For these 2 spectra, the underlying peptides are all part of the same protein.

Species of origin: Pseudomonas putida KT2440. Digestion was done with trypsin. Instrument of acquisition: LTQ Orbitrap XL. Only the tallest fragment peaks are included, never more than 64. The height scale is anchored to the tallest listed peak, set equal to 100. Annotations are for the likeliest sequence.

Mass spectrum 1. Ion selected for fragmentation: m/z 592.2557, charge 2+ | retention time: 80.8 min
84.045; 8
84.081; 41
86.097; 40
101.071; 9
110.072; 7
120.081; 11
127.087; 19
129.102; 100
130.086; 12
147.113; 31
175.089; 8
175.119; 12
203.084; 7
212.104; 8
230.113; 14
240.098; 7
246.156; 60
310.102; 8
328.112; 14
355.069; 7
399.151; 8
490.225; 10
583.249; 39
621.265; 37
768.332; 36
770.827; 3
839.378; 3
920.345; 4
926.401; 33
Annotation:
| m/z | ion |
|---|---|
| 84.045 | imm. E-H2O |
| 101.071 | a(1) |
| 120.081 | imm. F |
| 175.119 | y(1) |
| 230.113 | a(2) |
| 240.098 | b(2)-H2O |
| 246.156 | y(2) |
| 328.112 | b(3)-NH3 |
| 399.151 | b(4)-NH3 |
| 490.225 | y(4) |
| 583.249 | precursor-H2O 2+ |
| 621.265 | y(5) |
| 768.332 | y(6) |
| 920.345 | b(8)-H2O |
| 926.401 | y(8) |
Top hit: QESAFMEDAR (0.99)

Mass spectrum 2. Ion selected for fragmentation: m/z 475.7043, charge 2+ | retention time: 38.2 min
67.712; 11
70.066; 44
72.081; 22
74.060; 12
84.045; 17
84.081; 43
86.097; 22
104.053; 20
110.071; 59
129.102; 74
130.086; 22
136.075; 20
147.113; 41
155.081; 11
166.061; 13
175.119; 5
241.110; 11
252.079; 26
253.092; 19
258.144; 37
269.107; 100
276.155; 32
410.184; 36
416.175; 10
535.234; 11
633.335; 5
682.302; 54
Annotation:
| m/z | ion |
|---|---|
| 84.045 | imm. E-H2O |
| 84.081 | imm. K-NH3 |
| 104.053 | imm. M |
| 110.071 | imm. H |
| 129.102 | y(1)-H2O |
| 130.086 | y(1)-NH3 |
| 147.113 | y(1) |
| 241.110 | a(2) |
| 258.144 | y(2)-H2O |
| 269.107 | b(2) |
| 276.155 | y(2) |
| 410.184 | y(7) 2+ |
| 416.175 | b(3) |
| 535.234 | y(5) |
| 682.302 | y(6) |
Top hit: MHFSGDEK (0.99)

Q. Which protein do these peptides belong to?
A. Soluble lytic transglycosylase (PP_2130, Q88L07).

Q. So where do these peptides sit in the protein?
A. MHFSGDEK (282-289), QESAFMEDAR (517-526).

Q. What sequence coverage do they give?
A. 3% coverage, from 18 of 657 residues.